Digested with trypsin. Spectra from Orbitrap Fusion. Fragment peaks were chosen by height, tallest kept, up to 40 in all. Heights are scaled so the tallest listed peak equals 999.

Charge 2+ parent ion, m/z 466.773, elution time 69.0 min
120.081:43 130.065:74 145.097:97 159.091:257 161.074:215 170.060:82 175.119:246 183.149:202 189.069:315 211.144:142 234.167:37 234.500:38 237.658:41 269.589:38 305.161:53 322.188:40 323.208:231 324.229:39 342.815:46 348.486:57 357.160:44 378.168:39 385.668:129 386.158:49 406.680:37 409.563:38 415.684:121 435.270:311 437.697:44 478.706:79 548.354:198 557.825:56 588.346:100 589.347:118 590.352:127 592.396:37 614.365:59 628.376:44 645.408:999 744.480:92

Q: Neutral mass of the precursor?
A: By the relation M = (m/z − 1.00728) × 2, M is 931.531 Da.

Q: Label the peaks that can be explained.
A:
y5: 645.41
b2: 189.07
y3: 435.27
y1: 175.12
y5(2+): 323.21
a2: 161.07
internal PI-CO: 183.15
y4: 548.35
internal PI: 211.14
y6: 744.48
y2-NH3: 305.16
y5-NH3: 628.38
immonium F: 120.08
y2: 322.19
internal PIL: 324.23

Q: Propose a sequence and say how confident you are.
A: GMVPILFR
Chance of being right: 99%

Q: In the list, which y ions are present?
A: y1, y2, y3, y4, y5 and y6.

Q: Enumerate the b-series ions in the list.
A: b2.

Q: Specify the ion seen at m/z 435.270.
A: Assignment for m/z 435.270: y3, i.e. the last 3 residues (LFR), charge 1+.